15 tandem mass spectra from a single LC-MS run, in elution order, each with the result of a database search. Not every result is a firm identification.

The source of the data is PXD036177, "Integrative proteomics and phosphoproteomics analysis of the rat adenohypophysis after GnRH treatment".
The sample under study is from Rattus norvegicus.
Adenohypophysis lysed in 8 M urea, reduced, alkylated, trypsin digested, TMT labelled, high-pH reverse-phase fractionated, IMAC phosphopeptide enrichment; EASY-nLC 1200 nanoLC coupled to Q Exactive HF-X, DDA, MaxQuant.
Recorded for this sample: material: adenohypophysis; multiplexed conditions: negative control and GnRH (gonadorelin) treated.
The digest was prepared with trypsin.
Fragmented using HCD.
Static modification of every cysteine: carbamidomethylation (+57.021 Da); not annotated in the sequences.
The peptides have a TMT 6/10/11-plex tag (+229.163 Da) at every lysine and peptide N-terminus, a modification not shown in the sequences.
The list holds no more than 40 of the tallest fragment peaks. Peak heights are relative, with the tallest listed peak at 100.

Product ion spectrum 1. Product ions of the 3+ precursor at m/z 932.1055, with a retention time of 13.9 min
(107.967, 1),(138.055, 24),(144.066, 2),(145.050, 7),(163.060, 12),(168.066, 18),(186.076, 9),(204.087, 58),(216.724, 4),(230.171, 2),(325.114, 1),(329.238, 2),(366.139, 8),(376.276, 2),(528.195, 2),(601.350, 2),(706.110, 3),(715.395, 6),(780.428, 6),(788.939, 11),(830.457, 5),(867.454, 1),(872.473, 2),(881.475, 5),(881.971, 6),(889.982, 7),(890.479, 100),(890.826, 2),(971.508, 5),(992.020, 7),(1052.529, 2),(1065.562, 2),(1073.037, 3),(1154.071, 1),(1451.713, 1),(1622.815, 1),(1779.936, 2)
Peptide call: VSGQNPTSSN(+1216.42)K as its M+1 isotope
Reliability: high
Alternative assignments: none in contention
Annotated peaks: 138.055 -> HexNAc fragment oxonium; 144.066 -> HexNAc fragment oxonium; 168.066 -> HexNAc-2H2O oxonium; 186.076 -> HexNAc-H2O oxonium; 204.087 -> HexNAc oxonium; 230.171 -> tag ion; 329.238 -> b1; 366.139 -> HexHexNAc oxonium; 376.276 -> y1; 528.195 -> Hex2HexNAc oxonium; 601.350 -> b4; 715.395 -> b5; 788.939 -> Y0²⁺; 890.479 -> Y1²⁺; 992.020 -> Y2²⁺; 1073.037 -> Y3²⁺; 1154.071 -> Y4²⁺; 1779.936 -> Y1

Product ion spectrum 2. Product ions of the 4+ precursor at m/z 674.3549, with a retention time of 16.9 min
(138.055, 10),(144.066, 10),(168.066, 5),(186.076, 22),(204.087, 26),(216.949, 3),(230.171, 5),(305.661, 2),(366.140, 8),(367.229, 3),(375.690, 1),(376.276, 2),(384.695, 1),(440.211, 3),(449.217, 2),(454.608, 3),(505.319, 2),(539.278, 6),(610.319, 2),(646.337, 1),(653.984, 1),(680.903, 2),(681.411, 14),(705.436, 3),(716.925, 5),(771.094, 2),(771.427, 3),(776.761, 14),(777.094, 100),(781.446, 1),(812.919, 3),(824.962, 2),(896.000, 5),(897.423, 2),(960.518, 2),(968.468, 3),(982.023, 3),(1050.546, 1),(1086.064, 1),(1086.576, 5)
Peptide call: HGDAASEAPSKDTVEK, carrying O-linked sugar of composition HexNAc1Hex1 (+365.132 Da) at an undetermined site
Reliability: high
Alternative assignments: none in contention
Annotated peaks: 138.055 -> HexNAc fragment oxonium; 144.066 -> HexNAc fragment oxonium; 168.066 -> HexNAc-2H2O oxonium; 186.076 -> HexNAc-H2O oxonium; 204.087 -> HexNAc oxonium; 230.171 -> tag ion; 305.661 -> b4²⁺; 366.140 -> HexHexNAc oxonium; 367.229 -> b1; 375.690 -> b6-H2O²⁺; 376.276 -> y1; 384.695 -> b6²⁺; 440.211 -> b7-H2O²⁺; 449.217 -> b7²⁺; 454.608 -> y8³⁺; 505.319 -> y2; 539.278 -> b3; 610.319 -> b4; 681.411 -> y8²⁺; 705.436 -> y4; 716.925 -> y9²⁺; 777.094 -> Y0³⁺; 781.446 -> y10²⁺; 812.919 -> b12²⁺; 824.962 -> y11²⁺; 896.000 -> y13²⁺; 897.423 -> b7; 968.468 -> b8; 982.023 -> y15²⁺

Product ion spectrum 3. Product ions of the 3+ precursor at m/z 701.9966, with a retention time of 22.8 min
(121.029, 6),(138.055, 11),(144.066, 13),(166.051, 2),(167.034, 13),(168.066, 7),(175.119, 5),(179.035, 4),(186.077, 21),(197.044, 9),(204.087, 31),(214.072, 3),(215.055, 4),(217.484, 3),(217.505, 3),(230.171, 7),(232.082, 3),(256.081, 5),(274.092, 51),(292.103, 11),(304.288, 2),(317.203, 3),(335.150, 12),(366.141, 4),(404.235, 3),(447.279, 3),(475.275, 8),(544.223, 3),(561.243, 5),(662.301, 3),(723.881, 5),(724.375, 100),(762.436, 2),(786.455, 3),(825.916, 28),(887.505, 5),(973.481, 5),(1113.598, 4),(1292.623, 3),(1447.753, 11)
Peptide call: SSAPTITPECR + O-linked sugar of composition HexNAc1Hex1NeuAc1 (+656.228 Da) (site open)
Reliability: high
Alternative assignments: none in contention
Annotated peaks: 138.055 -> HexNAc fragment oxonium; 144.066 -> HexNAc fragment oxonium; 168.066 -> HexNAc-2H2O oxonium; 175.119 -> y1; 186.077 -> HexNAc-H2O oxonium; 204.087 -> HexNAc oxonium; 230.171 -> tag ion; 274.092 -> NeuAc-H2O oxonium; 292.103 -> NeuAc oxonium; 317.203 -> b1; 335.150 -> y2; 366.141 -> HexHexNAc oxonium; 404.235 -> b2; 447.279 -> a3; 475.275 -> b3; 544.223 -> y4-NH3; 561.243 -> y4; 662.301 -> y5; 724.375 -> Y0²⁺; 786.455 -> b6; 825.916 -> Y1²⁺; 887.505 -> b7; 973.481 -> y8; 1113.598 -> b9; 1447.753 -> Y0

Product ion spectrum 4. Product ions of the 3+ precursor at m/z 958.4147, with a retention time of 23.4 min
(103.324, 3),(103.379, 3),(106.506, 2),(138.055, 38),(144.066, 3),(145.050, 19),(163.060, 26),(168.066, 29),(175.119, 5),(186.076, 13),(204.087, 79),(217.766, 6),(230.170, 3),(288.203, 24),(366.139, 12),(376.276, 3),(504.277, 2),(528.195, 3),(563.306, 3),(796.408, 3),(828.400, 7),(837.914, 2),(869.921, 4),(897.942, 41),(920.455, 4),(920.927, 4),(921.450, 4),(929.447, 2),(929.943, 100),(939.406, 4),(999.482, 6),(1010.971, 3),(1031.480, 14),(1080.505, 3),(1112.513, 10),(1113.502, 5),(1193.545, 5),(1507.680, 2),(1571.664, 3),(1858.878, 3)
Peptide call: M(+15.99)SVCTDN(+1216.42)VTDLR as its M+1 isotope
Reliability: high
Alternative assignments: none in contention
Annotated peaks: 138.055 -> HexNAc fragment oxonium; 144.066 -> HexNAc fragment oxonium; 168.066 -> HexNAc-2H2O oxonium; 175.119 -> y1; 186.076 -> HexNAc-H2O oxonium; 204.087 -> HexNAc oxonium; 230.170 -> tag ion; 288.203 -> y2; 366.139 -> HexHexNAc oxonium; 504.277 -> y4; 528.195 -> Hex2HexNAc oxonium; 563.306 -> b3; 828.400 -> Y0²⁺; 929.943 -> Y1²⁺; 939.406 -> b6; 1031.480 -> Y2²⁺; 1112.513 -> Y3²⁺; 1858.878 -> Y1

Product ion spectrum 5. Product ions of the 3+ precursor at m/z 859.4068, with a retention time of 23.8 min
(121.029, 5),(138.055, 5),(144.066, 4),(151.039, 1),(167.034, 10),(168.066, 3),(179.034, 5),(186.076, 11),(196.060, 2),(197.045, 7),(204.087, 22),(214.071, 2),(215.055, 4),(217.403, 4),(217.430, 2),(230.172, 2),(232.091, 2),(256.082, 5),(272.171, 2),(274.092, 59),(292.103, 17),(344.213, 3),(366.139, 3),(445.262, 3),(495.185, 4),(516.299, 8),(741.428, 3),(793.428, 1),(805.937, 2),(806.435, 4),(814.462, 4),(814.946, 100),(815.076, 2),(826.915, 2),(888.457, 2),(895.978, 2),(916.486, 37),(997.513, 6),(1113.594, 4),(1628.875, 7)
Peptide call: unassigned

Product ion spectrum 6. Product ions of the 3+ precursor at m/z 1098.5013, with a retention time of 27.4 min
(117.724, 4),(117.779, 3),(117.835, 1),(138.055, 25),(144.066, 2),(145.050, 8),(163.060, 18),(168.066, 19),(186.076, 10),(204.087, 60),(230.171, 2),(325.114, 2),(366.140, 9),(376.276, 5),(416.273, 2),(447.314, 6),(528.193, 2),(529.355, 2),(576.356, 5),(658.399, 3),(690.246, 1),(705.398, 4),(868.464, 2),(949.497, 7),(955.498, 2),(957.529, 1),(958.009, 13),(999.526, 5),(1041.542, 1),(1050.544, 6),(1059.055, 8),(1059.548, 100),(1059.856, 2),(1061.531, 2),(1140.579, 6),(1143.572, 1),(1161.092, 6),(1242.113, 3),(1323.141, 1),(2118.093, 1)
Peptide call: SVLEN(+1378.48)STSYEEAK
Reliability: high
Alternative assignments: none in contention
Annotated peaks: 138.055 -> HexNAc fragment oxonium; 144.066 -> HexNAc fragment oxonium; 168.066 -> HexNAc-2H2O oxonium; 186.076 -> HexNAc-H2O oxonium; 204.087 -> HexNAc oxonium; 230.171 -> tag ion; 366.140 -> HexHexNAc oxonium; 376.276 -> y1; 416.273 -> b2; 447.314 -> y2; 528.193 -> Hex2HexNAc oxonium; 529.355 -> b3; 576.356 -> y3; 658.399 -> b4; 705.398 -> y4; 868.464 -> y5; 955.498 -> y6; 958.009 -> Y0²⁺; 1059.548 -> Y1²⁺; 1143.572 -> y8; 1161.092 -> Y2²⁺; 1242.113 -> Y3²⁺; 1323.141 -> Y4²⁺; 2118.093 -> Y1

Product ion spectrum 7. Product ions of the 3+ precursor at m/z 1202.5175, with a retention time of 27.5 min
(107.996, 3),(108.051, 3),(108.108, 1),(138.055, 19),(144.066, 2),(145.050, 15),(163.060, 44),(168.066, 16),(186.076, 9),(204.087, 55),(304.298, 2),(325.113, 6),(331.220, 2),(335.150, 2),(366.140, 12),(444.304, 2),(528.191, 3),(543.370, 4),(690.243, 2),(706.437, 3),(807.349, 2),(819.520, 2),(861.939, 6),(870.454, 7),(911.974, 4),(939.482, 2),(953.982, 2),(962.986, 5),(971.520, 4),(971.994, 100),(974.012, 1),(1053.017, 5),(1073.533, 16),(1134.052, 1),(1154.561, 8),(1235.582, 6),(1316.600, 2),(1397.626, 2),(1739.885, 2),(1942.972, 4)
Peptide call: TIVYLN(+1864.63)GSAQECR as its M+1 isotope
Reliability: high
Alternative assignments: none in contention
Annotated peaks: 138.055 -> HexNAc fragment oxonium; 144.066 -> HexNAc fragment oxonium; 168.066 -> HexNAc-2H2O oxonium; 186.076 -> HexNAc-H2O oxonium; 204.087 -> HexNAc oxonium; 331.220 -> b1; 335.150 -> y2; 366.140 -> HexHexNAc oxonium; 444.304 -> b2; 528.191 -> Hex2HexNAc oxonium; 543.370 -> b3; 706.437 -> b4; 807.349 -> y7; 819.520 -> b5; 870.454 -> Y0²⁺; 971.994 -> Y1²⁺; 1073.533 -> Y2²⁺; 1154.561 -> Y3²⁺; 1235.582 -> Y4²⁺; 1316.600 -> Y5²⁺; 1739.885 -> Y0; 1942.972 -> Y1

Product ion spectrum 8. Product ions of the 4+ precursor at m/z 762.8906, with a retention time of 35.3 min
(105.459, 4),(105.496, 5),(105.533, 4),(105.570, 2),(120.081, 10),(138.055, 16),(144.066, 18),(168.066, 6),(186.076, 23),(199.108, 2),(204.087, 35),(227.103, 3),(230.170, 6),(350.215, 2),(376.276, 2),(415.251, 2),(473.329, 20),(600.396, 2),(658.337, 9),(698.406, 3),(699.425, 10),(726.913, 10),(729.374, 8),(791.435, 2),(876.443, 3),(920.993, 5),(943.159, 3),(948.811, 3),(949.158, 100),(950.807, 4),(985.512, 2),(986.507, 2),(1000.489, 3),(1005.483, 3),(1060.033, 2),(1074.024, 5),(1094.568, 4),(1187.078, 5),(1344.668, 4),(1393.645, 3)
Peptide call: GQQDAFEGTTEGPRPQAFPEPK, carrying O-linked sugar of composition HexNAc1 (+203.079 Da) at an undetermined site
Reliability: high
Alternative assignments: none in contention
Annotated peaks: 120.081 -> F immonium; 138.055 -> HexNAc fragment oxonium; 144.066 -> HexNAc fragment oxonium; 168.066 -> HexNAc-2H2O oxonium; 186.076 -> HexNAc-H2O oxonium; 199.108 -> PE-CO internal; 204.087 -> HexNAc oxonium; 227.103 -> PE internal; 230.170 -> tag ion; 350.215 -> y4²⁺; 376.276 -> y1; 415.251 -> b2; 473.329 -> y2; 658.337 -> b4; 698.406 -> y10²⁺; 699.425 -> y4; 726.913 -> y11²⁺; 729.374 -> b5; 791.435 -> y12²⁺; 876.443 -> b6; 920.993 -> y15²⁺; 949.158 -> Y0³⁺; 985.512 -> y16²⁺; 1000.489 -> b17²⁺; 1005.483 -> b7; 1074.024 -> b18²⁺; 1094.568 -> y18²⁺; 1187.078 -> b20²⁺; 1393.645 -> b11

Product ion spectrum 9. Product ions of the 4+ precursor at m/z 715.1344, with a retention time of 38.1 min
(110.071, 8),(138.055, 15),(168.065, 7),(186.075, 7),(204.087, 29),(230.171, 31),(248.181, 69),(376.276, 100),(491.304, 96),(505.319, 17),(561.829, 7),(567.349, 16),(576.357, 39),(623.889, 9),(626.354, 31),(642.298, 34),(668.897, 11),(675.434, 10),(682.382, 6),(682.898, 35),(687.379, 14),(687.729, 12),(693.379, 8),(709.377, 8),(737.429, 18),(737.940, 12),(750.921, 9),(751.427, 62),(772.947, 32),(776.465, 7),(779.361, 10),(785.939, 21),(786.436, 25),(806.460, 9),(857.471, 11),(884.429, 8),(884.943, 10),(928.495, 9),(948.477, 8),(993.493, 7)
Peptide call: no reliable match

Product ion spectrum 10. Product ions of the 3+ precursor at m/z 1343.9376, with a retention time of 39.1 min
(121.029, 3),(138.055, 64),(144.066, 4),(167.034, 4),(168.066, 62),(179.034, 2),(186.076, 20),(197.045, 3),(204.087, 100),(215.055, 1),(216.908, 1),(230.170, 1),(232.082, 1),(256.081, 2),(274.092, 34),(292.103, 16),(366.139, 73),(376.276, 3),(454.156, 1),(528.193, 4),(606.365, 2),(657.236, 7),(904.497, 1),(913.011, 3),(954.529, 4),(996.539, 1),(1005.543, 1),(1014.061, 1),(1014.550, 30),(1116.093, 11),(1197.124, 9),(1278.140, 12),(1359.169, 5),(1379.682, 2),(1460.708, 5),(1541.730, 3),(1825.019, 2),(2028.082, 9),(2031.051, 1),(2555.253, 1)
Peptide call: YLN(+2204.77)ETQQLTEK
Reliability: high
Alternative assignments: none in contention
Annotated peaks: 138.055 -> HexNAc fragment oxonium; 144.066 -> HexNAc fragment oxonium; 168.066 -> HexNAc-2H2O oxonium; 186.076 -> HexNAc-H2O oxonium; 204.087 -> HexNAc oxonium; 230.170 -> tag ion; 274.092 -> NeuAc-H2O oxonium; 292.103 -> NeuAc oxonium; 366.139 -> HexHexNAc oxonium; 376.276 -> y1; 528.193 -> Hex2HexNAc oxonium; 606.365 -> y3; 657.236 -> HexHexNAcNeuAc oxonium; 913.011 -> Y0²⁺; 1014.550 -> Y1²⁺; 1116.093 -> Y2²⁺; 1197.124 -> Y3²⁺; 1278.140 -> Y4²⁺; 1359.169 -> Y5²⁺; 1825.019 -> Y0; 2028.082 -> Y1; 2555.253 -> Y4

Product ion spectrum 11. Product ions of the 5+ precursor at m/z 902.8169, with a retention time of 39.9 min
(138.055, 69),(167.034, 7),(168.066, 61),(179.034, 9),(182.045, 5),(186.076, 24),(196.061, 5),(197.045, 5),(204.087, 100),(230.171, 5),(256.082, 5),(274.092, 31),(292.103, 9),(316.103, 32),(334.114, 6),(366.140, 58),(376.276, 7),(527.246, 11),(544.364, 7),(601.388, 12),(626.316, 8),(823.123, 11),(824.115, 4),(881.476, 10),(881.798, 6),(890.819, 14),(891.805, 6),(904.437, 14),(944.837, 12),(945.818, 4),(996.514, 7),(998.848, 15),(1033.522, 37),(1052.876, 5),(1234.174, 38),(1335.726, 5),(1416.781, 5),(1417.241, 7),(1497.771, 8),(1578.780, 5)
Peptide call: KN(+2245.80)STLCDLCIGPAK
Reliability: high
Alternative assignments: none in contention
Annotated peaks: 138.055 -> HexNAc fragment oxonium; 168.066 -> HexNAc-2H2O oxonium; 186.076 -> HexNAc-H2O oxonium; 204.087 -> HexNAc oxonium; 230.171 -> tag ion; 274.092 -> NeuAc-H2O oxonium; 292.103 -> NeuAc oxonium; 366.140 -> HexHexNAc oxonium; 376.276 -> y1; 544.364 -> y3; 601.388 -> y4; 823.123 -> Y1³⁺; 890.819 -> Y2³⁺; 944.837 -> Y3³⁺; 998.848 -> Y4³⁺; 1052.876 -> Y5³⁺; 1234.174 -> Y1²⁺; 1335.726 -> Y2²⁺; 1497.771 -> Y4²⁺; 1578.780 -> Y5²⁺

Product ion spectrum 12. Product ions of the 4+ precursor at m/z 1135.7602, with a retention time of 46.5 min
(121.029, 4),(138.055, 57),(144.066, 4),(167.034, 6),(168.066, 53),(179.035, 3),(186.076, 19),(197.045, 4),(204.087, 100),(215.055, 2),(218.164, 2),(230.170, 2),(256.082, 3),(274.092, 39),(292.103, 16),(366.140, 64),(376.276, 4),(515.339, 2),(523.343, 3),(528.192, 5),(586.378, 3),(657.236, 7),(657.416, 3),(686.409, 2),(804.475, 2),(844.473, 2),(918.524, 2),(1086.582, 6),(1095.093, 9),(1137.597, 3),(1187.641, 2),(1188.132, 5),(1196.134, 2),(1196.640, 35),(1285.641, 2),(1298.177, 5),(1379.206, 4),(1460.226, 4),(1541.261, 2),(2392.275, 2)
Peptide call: TALAAFNAQNN(+2350.83)GTYFK
Reliability: high
Alternative assignments: none in contention
Annotated peaks: 138.055 -> HexNAc fragment oxonium; 144.066 -> HexNAc fragment oxonium; 168.066 -> HexNAc-2H2O oxonium; 186.076 -> HexNAc-H2O oxonium; 204.087 -> HexNAc oxonium; 230.170 -> tag ion; 274.092 -> NeuAc-H2O oxonium; 292.103 -> NeuAc oxonium; 366.140 -> HexHexNAc oxonium; 376.276 -> y1; 515.339 -> b3; 523.343 -> y2; 528.192 -> Hex2HexNAc oxonium; 586.378 -> b4; 657.236 -> HexHexNAcNeuAc oxonium; 657.416 -> b5; 686.409 -> y3; 804.475 -> b6; 844.473 -> y5; 918.524 -> b7; 1095.093 -> Y0²⁺; 1196.640 -> Y1²⁺; 1298.177 -> Y2²⁺; 1379.206 -> Y3²⁺; 1460.226 -> Y4²⁺; 1541.261 -> Y5²⁺; 2392.275 -> Y1

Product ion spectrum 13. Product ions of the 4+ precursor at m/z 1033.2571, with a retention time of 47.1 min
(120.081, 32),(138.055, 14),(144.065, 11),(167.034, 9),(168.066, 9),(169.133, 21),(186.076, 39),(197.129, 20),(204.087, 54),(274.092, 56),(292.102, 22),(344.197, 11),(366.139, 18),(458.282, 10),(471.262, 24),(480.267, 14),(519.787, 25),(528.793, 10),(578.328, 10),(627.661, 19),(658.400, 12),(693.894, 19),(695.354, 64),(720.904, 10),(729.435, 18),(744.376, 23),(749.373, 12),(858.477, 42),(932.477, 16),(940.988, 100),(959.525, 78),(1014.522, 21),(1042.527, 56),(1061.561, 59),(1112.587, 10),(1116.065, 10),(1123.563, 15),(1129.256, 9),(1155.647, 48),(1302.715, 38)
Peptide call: no reliable match

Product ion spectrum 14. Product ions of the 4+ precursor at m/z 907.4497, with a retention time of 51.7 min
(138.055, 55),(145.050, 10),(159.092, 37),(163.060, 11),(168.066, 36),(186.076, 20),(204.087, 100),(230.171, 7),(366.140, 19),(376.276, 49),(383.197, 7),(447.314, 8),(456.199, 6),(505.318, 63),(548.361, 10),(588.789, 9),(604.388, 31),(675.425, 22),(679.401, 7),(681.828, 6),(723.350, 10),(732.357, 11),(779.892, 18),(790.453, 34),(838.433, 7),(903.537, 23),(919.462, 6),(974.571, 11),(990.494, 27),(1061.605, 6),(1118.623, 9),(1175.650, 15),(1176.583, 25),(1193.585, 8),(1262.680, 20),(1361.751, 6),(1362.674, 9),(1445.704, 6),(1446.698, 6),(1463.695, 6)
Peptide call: no reliable match

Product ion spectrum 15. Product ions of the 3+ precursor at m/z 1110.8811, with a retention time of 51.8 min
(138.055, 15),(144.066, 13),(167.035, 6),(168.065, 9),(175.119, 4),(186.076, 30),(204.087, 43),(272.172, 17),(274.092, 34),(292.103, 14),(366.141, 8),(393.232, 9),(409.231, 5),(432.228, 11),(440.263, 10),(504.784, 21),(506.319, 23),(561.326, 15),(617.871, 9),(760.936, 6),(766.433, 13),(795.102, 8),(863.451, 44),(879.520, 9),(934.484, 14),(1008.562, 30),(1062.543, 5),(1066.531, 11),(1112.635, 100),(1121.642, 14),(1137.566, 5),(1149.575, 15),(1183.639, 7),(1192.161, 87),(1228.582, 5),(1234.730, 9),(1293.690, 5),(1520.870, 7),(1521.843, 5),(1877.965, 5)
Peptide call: YLPYLELLSQAPTANAHPR with O-linked sugar of composition HexNAc1Hex1NeuAc2 (+947.323 Da) (unlocalised)
Reliability: high
Alternative assignments: none in contention
Annotated peaks: 138.055 -> HexNAc fragment oxonium; 144.066 -> HexNAc fragment oxonium; 168.065 -> HexNAc-2H2O oxonium; 175.119 -> y1; 186.076 -> HexNAc-H2O oxonium; 204.087 -> HexNAc oxonium; 272.172 -> y2; 274.092 -> NeuAc-H2O oxonium; 292.103 -> NeuAc oxonium; 366.141 -> HexHexNAc oxonium; 393.232 -> b1; 409.231 -> y3; 432.228 -> y8²⁺; 506.319 -> b2; 766.433 -> b4; 795.102 -> Y0³⁺; 863.451 -> y8; 879.520 -> b5; 934.484 -> y9; 1008.562 -> b6; 1062.543 -> y10; 1121.642 -> b7; 1149.575 -> y11; 1192.161 -> Y0²⁺; 1234.730 -> b8; 1293.690 -> Y1²⁺; 1520.870 -> b11